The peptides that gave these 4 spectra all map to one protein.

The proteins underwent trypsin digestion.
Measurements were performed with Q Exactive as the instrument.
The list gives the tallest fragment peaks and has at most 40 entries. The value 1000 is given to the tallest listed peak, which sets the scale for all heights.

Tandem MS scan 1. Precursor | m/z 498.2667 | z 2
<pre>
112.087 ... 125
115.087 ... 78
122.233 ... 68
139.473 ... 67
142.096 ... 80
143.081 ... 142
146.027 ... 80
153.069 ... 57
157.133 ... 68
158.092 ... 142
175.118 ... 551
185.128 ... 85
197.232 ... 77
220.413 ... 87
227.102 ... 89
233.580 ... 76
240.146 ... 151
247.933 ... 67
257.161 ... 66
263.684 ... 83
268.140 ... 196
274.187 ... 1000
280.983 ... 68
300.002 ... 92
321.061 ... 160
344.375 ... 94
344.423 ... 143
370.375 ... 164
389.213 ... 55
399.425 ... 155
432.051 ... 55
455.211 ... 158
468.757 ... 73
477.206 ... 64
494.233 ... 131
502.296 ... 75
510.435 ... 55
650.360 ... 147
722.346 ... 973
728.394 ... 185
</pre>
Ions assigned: y1 +R = 175.118, y2 +V = 274.187, y3 +D = 389.213, y4 +L = 502.296, y6 +PE = 728.394, b2 +[-17.0265]-QR = 268.140, b4 +PE = 494.233, b6 +LD = 722.346, y1-NH3 = 158.092, y2-NH3 = 257.161, b4-NH3 = 477.206, a2 = 240.146, int(PE) = 227.102, int(PELD) = 455.211, R-NH3 immonium = 112.087
Interpretation: [-17.0265]-QRPELDVR - secure, 99%

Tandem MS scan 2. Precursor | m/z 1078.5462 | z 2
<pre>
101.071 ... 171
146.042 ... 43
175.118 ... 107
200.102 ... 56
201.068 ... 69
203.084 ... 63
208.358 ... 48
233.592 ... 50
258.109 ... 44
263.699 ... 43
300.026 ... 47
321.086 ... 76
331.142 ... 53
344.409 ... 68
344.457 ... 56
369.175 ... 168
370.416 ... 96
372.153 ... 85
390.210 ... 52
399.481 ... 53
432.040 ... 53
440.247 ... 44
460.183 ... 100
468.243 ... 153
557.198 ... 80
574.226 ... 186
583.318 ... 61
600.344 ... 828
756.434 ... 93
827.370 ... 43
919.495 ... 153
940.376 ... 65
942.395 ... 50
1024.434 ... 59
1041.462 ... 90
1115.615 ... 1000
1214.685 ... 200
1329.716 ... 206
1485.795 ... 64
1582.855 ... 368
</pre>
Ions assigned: y1 +R = 175.118, y3 +NT = 390.210, y5 +PI = 600.344, y7 +GV = 756.434, y8 +Y = 919.495, y10 +PV = 1115.615, y11 +V = 1214.685, y12 +D = 1329.716, y14 +GV = 1485.795, y15 +P = 1582.855, b2 +MA = 203.084, b3 +Q = 331.142, b4 +E = 460.183, b5 +N = 574.226, b8 +PGV = 827.370, b9 +D = 942.395, b10 +V = 1041.462, y5-NH3 = 583.318, b5-NH3 = 557.198, b10-NH3 = 1024.434, int(AQ) = 200.102, int(QE) = 258.109, int(PGVD) = 369.175, int(PGVDV) = 468.243, Q immonium = 101.071
Interpretation: MAQENPGVDVPVYGVPINTR - secure, 99%

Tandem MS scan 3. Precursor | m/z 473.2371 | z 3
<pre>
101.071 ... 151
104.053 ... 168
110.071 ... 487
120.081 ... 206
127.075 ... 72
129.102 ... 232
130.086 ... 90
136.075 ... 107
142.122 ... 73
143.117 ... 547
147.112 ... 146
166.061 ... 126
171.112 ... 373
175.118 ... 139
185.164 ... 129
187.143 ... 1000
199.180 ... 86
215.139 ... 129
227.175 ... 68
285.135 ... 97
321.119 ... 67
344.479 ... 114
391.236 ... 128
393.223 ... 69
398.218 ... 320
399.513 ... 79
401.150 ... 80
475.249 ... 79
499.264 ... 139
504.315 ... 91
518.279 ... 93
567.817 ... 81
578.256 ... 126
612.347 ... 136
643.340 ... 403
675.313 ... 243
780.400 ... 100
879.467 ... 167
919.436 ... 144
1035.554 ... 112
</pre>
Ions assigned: y1 +K = 147.112, y4 +AEQ = 475.249, y5 +C = 578.256, y6 +P = 675.313, y8 +LM = 919.436, b2 +TI = 215.139, b4 +FH = 499.264, b5 +L = 612.347, y1-H2O = 129.102, y1-NH3 = 130.086, a2 = 187.143, int(FH) = 285.135, int(IFH) = 398.218, int(PCAE) = 401.150, Q immonium = 101.071, M immonium = 104.053, H immonium = 110.071, F immonium = 120.081
Interpretation: TIFHLMPCAEQK - secure, 99%

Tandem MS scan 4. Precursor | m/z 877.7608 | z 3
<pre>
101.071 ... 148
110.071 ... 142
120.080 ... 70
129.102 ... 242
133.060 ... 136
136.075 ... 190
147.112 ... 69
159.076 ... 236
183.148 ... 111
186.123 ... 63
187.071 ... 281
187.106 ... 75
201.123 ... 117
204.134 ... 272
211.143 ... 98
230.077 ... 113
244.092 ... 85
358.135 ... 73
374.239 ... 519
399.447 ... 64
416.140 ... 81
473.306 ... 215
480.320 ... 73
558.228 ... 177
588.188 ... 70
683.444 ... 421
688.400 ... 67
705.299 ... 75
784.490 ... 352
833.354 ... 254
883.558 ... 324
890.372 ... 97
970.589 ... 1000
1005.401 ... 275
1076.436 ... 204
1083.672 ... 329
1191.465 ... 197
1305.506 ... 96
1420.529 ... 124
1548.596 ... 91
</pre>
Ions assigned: y1 +K = 147.112, y2 +G = 204.134, y4 +GL = 374.239, y5 +V = 473.306, y7 +PL = 683.444, y8 +T = 784.490, y9 +V = 883.558, y10 +S = 970.589, y11 +L = 1083.672, b2 +DA = 187.071, b5 +AYH = 558.228, b6 +F = 705.299, b7 +Q = 833.354, b8 +G = 890.372, b9 +D = 1005.401, b10 +A = 1076.436, b11 +D = 1191.465, b12 +N = 1305.506, b13 +D = 1420.529, b14 +Q = 1548.596, y1-H2O = 129.102, y2-H2O = 186.123, y2-NH3 = 187.106, a2 = 159.076, int(PL-CO) = 183.148, int(LS) = 201.123, int(PL) = 211.143, int(DN) = 230.077, int(DQ) = 244.092, int(NDQ) = 358.135, int(DADN) = 416.140, Q immonium = 101.071, H immonium = 110.071, F immonium = 120.080, Y immonium = 136.075
Interpretation: DAAYHFQGDADNDQLSVTPLVGLGK - secure, 99%

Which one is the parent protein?
CDP-diacylglycerol--serine O-phosphatidyltransferase PssA (pssA, P23830, Escherichia coli).

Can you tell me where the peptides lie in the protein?
QRPELDVR (77-84), MAQENPGVDVPVYGVPINTR (112-131), DAAYHFQGDADNDQLSVTPLVGLGK (224-248), TIFHLMPCAEQK (255-266).

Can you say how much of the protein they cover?
14% (65 of 451 residues).